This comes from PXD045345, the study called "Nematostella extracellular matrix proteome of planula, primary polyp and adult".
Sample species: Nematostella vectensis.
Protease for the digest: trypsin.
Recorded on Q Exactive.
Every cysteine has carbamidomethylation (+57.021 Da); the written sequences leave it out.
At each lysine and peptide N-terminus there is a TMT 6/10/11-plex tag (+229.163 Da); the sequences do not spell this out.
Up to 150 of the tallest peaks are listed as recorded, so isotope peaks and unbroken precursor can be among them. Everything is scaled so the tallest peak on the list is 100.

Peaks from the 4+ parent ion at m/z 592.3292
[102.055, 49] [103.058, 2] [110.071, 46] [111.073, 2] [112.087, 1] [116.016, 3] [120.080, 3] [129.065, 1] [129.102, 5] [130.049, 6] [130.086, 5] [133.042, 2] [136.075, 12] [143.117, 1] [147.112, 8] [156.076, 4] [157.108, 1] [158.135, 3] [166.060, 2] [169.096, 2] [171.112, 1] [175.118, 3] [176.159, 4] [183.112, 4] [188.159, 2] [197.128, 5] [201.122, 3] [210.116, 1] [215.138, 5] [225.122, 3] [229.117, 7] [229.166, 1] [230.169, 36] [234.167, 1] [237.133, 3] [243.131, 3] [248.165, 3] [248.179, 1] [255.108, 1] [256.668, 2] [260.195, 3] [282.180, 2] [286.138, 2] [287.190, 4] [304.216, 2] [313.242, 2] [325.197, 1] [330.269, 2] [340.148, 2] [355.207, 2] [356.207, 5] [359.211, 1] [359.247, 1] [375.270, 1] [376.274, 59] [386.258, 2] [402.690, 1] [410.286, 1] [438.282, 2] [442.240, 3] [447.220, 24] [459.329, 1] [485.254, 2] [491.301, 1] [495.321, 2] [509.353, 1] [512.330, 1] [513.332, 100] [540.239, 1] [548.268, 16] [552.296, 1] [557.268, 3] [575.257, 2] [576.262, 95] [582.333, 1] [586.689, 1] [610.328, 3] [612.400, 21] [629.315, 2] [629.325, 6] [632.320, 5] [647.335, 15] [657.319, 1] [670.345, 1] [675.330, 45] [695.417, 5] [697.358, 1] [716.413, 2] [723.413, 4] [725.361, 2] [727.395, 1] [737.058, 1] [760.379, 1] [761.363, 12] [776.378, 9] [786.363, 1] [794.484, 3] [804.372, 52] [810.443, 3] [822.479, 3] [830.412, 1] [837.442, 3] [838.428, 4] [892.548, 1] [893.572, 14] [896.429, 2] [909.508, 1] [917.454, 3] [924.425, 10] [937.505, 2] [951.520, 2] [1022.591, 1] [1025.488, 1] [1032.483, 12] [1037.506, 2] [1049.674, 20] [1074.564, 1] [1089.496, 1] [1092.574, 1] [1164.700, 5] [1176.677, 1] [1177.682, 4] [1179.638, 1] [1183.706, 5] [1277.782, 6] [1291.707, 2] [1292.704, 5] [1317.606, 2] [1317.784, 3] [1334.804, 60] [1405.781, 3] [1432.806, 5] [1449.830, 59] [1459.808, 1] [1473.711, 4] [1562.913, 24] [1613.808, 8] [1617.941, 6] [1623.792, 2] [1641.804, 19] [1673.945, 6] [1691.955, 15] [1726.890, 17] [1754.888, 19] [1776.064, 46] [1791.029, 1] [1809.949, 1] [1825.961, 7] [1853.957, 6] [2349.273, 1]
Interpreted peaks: [(376.274, "y1 +K"), (513.332, "y2 +H"), (612.400, "y3 +V"), (893.572, "y6 +PAI"), (1049.674, "y7 +R"), (1164.700, "y8 +D"), (1277.782, "y9 +L"), (1334.804, "y10 +G"), (1449.830, "y11 +D"), (1562.913, "y12 +I"), (1691.955, "y13 +E"), (1791.029, "y14 +V"), (287.190, "b1 +G"), (447.220, "b2 +C"), (576.262, "b3 +E"), (675.330, "b4 +V"), (804.372, "b5 +E"), (917.454, "b6 +I"), (1032.483, "b7 +D"), (1089.496, "b8 +G"), (1317.606, "b10 +LD"), (1473.711, "b11 +R"), (1641.804, "b13 +PA"), (1754.888, "b14 +I"), (1853.957, "b15 +V"), (359.247, "y1-NH3"), (495.321, "y2-H2O"), (1317.784, "y10-NH3"), (1432.806, "y11-NH3"), (716.413, "y11-H2O++"), (1673.945, "y13-H2O"), (657.319, "b4-H2O"), (786.363, "b5-H2O"), (1623.792, "b13-H2O"), (548.268, "a3"), (647.335, "a4"), (776.378, "a5"), (1613.808, "a13"), (1726.890, "a14"), (1825.961, "a15"), (143.117, "int GL-CO"), (169.096, "int PA"), (171.112, "int GL"), (201.122, "int EV-CO"), (215.138, "int EI-CO"), (225.122, "int EI-H2O"), (229.117, "int EV"), (237.133, "int VH"), (243.131, "int EI"), (282.180, "int PAI"), (286.138, "int IDG"), (325.197, "int RPA"), (438.282, "int RPAI"), (442.240, "int GLDR"), (102.055, "immonium E"), (110.071, "immonium H"), (112.087, "immonium R-NH3"), (133.042, "immonium C(cam)"), (230.169, "intact tag"), (103.058, "immonium E isotope"), (111.073, "immonium H isotope")]
Leading candidate: GCEVEIDGLDRPAIVHK [firm, 99%]
Modifications: only the fixed ones; Chemical formula: C97[13C]8H174N26[15N]2O31S; Precursor mass error: +2.0 ppm; Intensity explained: 76%; From protein: 10-formyltetrahydrofolate dehydrogenase (NEMVEDRAFT_v1g200699, A7RQR3); Position in protein: 262-278; Species: Nematostella vectensis